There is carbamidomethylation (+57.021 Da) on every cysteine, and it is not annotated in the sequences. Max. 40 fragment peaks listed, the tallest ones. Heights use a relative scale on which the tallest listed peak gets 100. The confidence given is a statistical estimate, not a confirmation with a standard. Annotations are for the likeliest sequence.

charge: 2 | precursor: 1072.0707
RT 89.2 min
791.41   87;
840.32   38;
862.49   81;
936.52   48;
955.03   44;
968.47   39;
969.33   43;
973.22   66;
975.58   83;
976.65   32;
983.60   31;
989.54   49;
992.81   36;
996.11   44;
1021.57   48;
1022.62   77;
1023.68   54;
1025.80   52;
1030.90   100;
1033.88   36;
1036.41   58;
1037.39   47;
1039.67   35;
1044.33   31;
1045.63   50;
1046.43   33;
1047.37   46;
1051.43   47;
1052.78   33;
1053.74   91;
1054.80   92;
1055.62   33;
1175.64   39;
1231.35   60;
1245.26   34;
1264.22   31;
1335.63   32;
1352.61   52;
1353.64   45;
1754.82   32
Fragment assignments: 791.41 [y7], 862.49 [y8 +A], 975.58 [y9 +L], 1175.64 [y11 +SI], 955.03 [y18++], 1036.41 [y19++ +Y], 968.47 [b9], 1352.61 [b13], 976.65 [y9 M+1], 1353.64 [b13 M+1]
Top hit: AYLN[Deamidated]GVDAYSILAPSTLFVK
Confidence: likely, 80%
Alternatives: something unlisted, long shot, 20%

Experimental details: The peptides result from digestion with trypsin. Fragmentation type: CID. Fragments were measured at unit resolution, so match them within 0.5 m/z.